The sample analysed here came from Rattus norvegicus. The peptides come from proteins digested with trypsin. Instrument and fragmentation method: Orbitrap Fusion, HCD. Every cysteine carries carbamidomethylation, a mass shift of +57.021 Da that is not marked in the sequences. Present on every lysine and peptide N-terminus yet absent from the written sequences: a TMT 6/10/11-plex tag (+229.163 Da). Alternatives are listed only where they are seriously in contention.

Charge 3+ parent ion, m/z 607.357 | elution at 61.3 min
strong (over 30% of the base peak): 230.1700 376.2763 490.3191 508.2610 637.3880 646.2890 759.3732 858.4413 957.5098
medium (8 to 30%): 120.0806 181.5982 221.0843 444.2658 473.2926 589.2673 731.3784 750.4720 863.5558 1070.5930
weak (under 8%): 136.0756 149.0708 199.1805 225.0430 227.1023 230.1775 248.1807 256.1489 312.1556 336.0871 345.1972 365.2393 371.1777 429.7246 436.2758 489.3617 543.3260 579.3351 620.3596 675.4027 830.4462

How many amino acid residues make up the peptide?
The peptide is 12 residues long.

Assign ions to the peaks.
imm(F) 120.0806, tag ion 230.1700, b1 345.1972, y1 376.2763, y2-NH3 473.2926, y2 490.3191, b3 589.2673, y3-NH3 620.3596, y3 637.3880, b4 646.2890, a5 731.3784, y4 750.4720, b5 759.3732, a6 830.4462, b6 858.4413, y5 863.5558, b7 957.5098, b8 1070.5930

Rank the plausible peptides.
1. DEDGLVVLIFNK (prob. 0.99)

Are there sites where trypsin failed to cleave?
Zero.

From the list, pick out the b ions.
b1, b3, b4, b5, b6, b7 and b8.

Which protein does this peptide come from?
Nuclear pore complex protein Nup54 (Nup54, P70582), residues 189 to 200.